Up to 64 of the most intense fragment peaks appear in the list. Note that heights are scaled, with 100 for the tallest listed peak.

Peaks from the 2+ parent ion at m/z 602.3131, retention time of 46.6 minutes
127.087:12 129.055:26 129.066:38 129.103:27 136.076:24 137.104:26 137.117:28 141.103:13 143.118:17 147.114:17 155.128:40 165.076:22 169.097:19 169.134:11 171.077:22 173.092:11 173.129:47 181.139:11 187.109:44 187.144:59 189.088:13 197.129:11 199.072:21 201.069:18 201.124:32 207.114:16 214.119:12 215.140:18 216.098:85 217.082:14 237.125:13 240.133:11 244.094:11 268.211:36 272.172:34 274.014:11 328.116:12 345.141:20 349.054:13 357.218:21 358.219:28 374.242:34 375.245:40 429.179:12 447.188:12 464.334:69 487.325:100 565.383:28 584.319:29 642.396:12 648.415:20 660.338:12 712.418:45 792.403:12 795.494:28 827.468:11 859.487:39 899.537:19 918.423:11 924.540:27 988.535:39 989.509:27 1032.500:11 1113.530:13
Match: TNEFM(ox)TPVLK(+8)
Probability correct: 99%
Modified residues: oxidation on M5 and a heavy SILAC label on K10
Molecular formula: C47[13C]6H86N10[15N]2O17S
Calculated mass: 1202.6097 Da
Precursor mass error: +1.6 ppm
Intensity explained: 32%
Protein: Ubiquitin-like-conjugating enzyme ATG10 (ATG10, Q9H0Y0)
Position in protein: 168-177
Taxon: Homo sapiens
Measured neutral mass: 1202.612 Da
Fragment ions: b2 at 216.10; y4 at 464.33; y6 at 712.42; y1 at 155.13; y8 at 988.54; y7 at 859.49; y2 at 268.21; y5 at 565.38; y7-CH4SO at 795.49; y1-H2O at 137.12; b2-NH3 at 199.07; y6-CH4SO at 648.42; b3 at 345.14; b3-NH3 at 328.12

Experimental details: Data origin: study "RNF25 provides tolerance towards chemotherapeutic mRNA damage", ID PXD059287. Taxon: Homo sapiens. Recorded for this sample: strain: HAP1; material: cells; dose: 5 µM; time: 4 hours; extract: diGly (ubiquitin remnant) peptide enrichment. Cleavage enzyme: trypsin. Fragmentation: HCD; instrument: Q Exactive Plus.